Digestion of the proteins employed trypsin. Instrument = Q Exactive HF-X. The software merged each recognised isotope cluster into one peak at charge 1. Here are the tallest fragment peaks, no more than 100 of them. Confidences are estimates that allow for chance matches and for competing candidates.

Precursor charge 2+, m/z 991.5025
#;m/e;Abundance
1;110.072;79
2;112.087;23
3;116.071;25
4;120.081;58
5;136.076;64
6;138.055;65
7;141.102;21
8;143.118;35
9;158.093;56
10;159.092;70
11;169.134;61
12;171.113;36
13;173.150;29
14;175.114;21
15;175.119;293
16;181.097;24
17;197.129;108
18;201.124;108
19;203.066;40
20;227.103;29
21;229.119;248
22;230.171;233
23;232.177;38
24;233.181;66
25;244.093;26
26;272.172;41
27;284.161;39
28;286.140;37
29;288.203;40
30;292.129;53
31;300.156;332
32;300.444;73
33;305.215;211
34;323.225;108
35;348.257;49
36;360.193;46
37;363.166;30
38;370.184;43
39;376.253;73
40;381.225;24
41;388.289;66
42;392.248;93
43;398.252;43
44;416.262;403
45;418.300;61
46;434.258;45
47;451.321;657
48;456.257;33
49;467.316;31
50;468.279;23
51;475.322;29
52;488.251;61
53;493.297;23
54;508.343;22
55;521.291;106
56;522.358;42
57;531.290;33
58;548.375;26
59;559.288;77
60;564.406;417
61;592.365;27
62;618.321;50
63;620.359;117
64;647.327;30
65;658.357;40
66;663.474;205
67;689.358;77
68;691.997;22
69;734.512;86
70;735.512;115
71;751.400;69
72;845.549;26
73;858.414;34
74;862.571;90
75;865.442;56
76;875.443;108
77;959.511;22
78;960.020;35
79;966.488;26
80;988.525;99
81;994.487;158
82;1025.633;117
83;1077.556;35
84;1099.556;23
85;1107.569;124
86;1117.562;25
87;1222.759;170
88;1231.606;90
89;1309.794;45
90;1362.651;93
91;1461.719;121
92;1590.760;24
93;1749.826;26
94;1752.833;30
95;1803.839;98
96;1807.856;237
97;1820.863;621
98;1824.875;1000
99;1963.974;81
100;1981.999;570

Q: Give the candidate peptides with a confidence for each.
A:
1. [TMTpro]-SEVMNEIWASDQIR - near certain

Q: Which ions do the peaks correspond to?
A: {"precursor": 1982.00, "y3": 416.26, "y1": 175.12, "tag ion": 305.22, "b6": 994.49, "b7": 1107.57, "y12": 1461.72, "b3": 620.36, "y7": 875.44, "b2": 521.29, "y8": 988.53, "b1": 392.25, "y11": 1362.65, "y10": 1231.61, "y6": 689.36, "y9^2": 559.29, "W immonium": 159.09, "b4": 751.40, "b5": 865.44, "y1-NH3": 158.09, "y5": 618.32, "y3-H2O": 398.25, "y2": 288.20, "y7-NH3": 858.41, "y4": 531.29, "a3": 592.37, "a6": 966.49, "y9": 1117.56, "y13": 1590.76, "y9-H2O": 1099.56, "a2": 493.30, "R-NH3 immonium": 112.09}

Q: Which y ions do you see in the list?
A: y1, y2, y3, y4, y5, y6, y7, y8, y9, y10, y11, y12 and y13.

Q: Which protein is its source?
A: Trifunctional enzyme subunit alpha, mitochondrial (HADHA, P40939), residues 73 to 86.

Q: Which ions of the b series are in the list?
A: b1, b2, b3, b4, b5, b6 and b7.